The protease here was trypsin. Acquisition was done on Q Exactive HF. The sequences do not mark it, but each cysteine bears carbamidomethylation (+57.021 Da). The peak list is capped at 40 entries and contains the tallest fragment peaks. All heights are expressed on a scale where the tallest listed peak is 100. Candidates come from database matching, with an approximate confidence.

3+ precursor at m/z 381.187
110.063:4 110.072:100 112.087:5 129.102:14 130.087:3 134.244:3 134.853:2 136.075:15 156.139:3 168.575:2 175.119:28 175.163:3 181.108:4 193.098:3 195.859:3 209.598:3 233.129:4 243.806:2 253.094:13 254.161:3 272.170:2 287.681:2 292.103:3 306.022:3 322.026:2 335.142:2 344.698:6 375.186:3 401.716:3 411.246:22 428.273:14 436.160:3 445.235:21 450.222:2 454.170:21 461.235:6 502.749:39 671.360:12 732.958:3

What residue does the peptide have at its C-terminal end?
Residue: arginine (R).

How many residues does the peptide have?
Its length is 9 residues.

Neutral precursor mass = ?
Applying (m/z − 1.00728) × 3 yields 1140.539 Da.

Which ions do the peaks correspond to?
| m/z | ion |
|---|---|
| 175.119 | y1 +R |
| 428.273 | y3 +PR |
| 344.698 | y5(2+) +PY |
| 401.716 | y6(2+) +N |
| 445.235 | y7(2+) +S |
| 502.749 | y8(2+) +D |
| 253.094 | b2 +HD |
| 454.170 | b4 +SN |
| 411.246 | y3-NH3 |
| 671.360 | y5-NH3 |
| 436.160 | b4-H2O |
| 375.186 | precursor-H2O(3+) |
| 254.161 | internal-PR |
| 110.072 | immonium H |
| 112.087 | immonium R-NH3 |
| 136.075 | immonium Y |

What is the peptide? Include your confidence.
HDSNPYPRR
Probability: 99%

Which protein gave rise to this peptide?
Collagen alpha-1(XVIII) chain (COL18A1, P39060), residues 1513 to 1521.

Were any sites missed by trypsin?
It contains 1, located after R8.